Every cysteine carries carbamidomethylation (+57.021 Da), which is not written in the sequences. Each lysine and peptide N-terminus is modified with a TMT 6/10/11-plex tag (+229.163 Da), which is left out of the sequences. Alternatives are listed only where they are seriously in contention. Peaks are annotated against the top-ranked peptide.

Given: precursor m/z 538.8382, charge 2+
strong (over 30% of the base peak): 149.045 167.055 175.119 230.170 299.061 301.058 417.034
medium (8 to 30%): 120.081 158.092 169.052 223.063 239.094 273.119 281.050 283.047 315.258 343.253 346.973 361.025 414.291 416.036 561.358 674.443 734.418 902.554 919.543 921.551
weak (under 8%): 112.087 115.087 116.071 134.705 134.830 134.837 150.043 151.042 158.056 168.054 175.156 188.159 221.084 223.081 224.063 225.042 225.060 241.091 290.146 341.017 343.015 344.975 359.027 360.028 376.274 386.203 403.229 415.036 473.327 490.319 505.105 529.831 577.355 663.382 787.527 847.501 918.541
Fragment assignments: y1 = 175.119, y2 = 290.146, y3 = 403.229, y5 = 663.382, y6 = 734.418, b1 = 343.253, b2 = 414.291, b3 = 561.358, b4 = 674.443, b5 = 787.527, b6 = 902.554, y1-17 = 158.092, y2-17 = 273.119, y3-17 = 386.203, a1 = 315.258, precursor-18(2+) = 529.831, imm R-17 = 112.087, imm F = 120.081, cleaved tag = 230.170
Match: IAFILDR
Estimated probability: 0.99
Mods: only the fixed ones
Error: +2.4 ppm
Share of listed intensity explained: 35%
Bond coverage: 6 of 6
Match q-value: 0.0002
Protein: Ferrous iron transport protein B (feoB, A0ABX6NLI3)
Position in protein: 390-396
Species: Oceanidesulfovibrio marinus
Observed mass: 1075.662 Da
Stretches of unproven order: none

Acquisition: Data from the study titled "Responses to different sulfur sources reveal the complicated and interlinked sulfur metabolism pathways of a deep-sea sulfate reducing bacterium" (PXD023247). Source species: Oceanidesulfovibrio marinus. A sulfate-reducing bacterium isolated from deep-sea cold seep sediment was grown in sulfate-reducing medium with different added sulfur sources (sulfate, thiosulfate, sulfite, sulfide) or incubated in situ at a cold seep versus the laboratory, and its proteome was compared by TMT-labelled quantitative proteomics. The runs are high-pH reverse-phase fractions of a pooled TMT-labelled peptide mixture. The sample: run type: fraction series; strain: CS1; material: cells. The enzyme used for digestion was trypsin. Peptides were fragmented with HCD and the spectra were recorded on Q Exactive Plus.